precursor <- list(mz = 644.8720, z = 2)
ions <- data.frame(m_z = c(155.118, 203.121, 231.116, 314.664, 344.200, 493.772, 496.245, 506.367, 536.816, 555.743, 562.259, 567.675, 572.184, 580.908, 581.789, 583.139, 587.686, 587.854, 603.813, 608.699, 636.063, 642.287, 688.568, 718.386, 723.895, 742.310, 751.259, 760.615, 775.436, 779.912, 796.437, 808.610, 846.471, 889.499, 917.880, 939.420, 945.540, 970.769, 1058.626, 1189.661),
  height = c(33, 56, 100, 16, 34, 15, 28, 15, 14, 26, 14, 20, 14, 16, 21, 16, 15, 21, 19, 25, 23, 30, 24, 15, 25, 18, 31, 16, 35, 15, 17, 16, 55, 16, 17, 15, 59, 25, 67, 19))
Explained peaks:
m/z 775.436: y_6
m/z 846.471: y_7 +A
m/z 945.540: y_8 +V
m/z 1058.626: y_9 +L
m/z 1189.661: y_10 +M
m/z 231.116: b_2 +VM
m/z 344.200: b_3 +L
m/z 203.121: a_2
Rank 1: VMLVAWSELIK
Assignment confidence: 99%
Not ruled out: none found
PTMs: none
Chemical formula: C61H101N13O15S
Monoisotopic mass: 1287.7261 Da
Error: +2.6 ppm
Share of listed intensity explained: 40%
Backbone bonds with an ion: 5 of 10
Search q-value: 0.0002
Protein match: Transmembrane protein (TGME49_225150, S8EXB9)
Residues: 323-333
Species: Toxoplasma gondii

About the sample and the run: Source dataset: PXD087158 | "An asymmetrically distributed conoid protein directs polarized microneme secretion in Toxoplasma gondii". Organism: Toxoplasma gondii ME49. Experimental condition: extract: streptavidin enrichment of biotinylated proteins, in-gel tryptic digest. Protease: trypsin.